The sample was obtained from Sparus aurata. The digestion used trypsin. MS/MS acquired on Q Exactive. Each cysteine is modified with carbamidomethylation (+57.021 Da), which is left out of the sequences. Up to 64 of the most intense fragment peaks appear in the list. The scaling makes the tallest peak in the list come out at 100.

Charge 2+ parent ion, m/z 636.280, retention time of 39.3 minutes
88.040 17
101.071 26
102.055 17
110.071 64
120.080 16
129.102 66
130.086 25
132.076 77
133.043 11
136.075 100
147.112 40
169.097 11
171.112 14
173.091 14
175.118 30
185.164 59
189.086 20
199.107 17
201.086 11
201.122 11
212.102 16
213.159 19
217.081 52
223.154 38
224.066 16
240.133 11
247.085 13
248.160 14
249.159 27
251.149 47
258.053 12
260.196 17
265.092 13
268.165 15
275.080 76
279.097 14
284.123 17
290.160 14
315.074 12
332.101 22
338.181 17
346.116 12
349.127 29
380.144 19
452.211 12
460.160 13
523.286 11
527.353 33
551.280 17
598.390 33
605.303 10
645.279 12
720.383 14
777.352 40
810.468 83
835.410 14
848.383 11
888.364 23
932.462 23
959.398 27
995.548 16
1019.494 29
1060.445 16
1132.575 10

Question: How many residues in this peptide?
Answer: 10 residues.

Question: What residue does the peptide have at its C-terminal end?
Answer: It is arginine (R).

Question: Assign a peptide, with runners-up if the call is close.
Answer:
#1 NPTANECFYR - near certain, 99%

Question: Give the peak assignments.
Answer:
175.118	y1
338.181	y2
645.279	y4
888.364	y6
959.398	y7
1060.445	y8
212.102	b2
102.055	immonium E
120.080	immonium F
133.043	immonium C(cam)
136.075	immonium Y

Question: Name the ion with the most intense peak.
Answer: At m/z 136.075 the ion is immonium Y, which denotes the immonium ion of tyrosine.

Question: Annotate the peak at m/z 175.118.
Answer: You are looking at y1 at m/z 175.118, which corresponds to the last residue (R), charge 1+.